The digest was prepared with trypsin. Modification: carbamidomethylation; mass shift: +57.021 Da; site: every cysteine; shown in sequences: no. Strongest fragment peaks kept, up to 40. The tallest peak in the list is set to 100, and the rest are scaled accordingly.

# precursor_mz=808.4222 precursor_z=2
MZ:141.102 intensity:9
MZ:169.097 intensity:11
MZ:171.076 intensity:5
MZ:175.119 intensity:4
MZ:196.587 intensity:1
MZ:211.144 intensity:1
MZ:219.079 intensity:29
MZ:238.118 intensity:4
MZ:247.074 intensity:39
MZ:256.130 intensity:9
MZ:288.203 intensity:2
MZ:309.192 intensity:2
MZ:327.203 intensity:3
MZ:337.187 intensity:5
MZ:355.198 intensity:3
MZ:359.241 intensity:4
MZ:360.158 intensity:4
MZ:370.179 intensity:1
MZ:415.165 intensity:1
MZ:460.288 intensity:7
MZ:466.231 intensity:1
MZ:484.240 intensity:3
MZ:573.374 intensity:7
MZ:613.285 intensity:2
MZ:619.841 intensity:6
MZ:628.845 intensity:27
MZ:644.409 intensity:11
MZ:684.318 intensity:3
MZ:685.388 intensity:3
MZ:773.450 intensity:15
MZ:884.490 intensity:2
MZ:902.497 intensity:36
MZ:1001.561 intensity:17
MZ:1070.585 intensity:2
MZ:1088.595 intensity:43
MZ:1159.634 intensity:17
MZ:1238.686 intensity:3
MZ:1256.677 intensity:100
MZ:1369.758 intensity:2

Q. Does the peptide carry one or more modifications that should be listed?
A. No, none to report.

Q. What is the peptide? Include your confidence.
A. DMLPASVEEALTALR (prob. 0.99)

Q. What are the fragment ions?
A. 141.102 PA-28 internal, 169.097 PA internal, 175.119 y1, 211.144 LP internal, 219.079 a2, 238.118 PAS-18 internal, 247.074 b2, 256.130 PAS internal, 288.203 y2, 355.198 PASV internal, 359.241 y3, 360.158 b3, 460.288 y4, 484.240 PASVE internal, 573.374 y5, 613.285 PASVEE internal, 619.841 y12-18(2+), 628.845 y12(2+), 644.409 y6, 685.388 y13(2+), 773.450 y7, 884.490 y8-18, 902.497 y8, 1001.561 y9, 1070.585 y10-18, 1088.595 y10, 1159.634 y11, 1256.677 y12, 1369.758 y13